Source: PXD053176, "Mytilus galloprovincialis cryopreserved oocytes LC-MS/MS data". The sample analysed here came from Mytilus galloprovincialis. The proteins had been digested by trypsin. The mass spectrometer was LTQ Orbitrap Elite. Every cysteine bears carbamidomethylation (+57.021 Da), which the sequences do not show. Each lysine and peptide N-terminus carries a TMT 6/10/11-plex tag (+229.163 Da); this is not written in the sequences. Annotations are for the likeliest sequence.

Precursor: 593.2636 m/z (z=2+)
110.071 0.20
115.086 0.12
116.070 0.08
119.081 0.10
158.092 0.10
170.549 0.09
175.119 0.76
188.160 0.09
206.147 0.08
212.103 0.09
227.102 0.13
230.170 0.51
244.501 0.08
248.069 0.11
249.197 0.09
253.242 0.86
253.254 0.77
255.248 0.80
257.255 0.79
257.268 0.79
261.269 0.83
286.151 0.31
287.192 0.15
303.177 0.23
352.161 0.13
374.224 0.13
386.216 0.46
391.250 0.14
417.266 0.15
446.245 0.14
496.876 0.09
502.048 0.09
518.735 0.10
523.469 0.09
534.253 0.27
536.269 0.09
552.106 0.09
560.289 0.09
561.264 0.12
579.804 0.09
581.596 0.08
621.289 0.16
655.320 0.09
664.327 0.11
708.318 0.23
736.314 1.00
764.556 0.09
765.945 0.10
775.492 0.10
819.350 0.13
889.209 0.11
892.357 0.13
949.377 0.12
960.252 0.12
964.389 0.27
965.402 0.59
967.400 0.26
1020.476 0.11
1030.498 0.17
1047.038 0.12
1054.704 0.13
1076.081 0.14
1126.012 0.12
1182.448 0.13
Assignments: 175.119 (y1), 303.177 (y2), 287.192 (b1), 374.224 (b2), 534.253 (b3), 621.289 (b4), 736.314 (b5), 158.092 (y1-NH3), 286.151 (y2-NH3), 386.216 (y3-CH4SO), 819.350 (b6-CH4SO), 708.318 (a5), 561.264 (precursor-CH4SO 2+), 230.170 (whole tag)
Best candidate: GSCSDM(+15.99)QR
Match probability: 99%
PTMs: oxidation on M6; Molecular formula: C41[13C]4H77N14[15N]O18S2; Theoretical neutral mass: 1184.5117 Da; Neutral mass: 1184.513 Da; Residues whose order the peaks leave open: none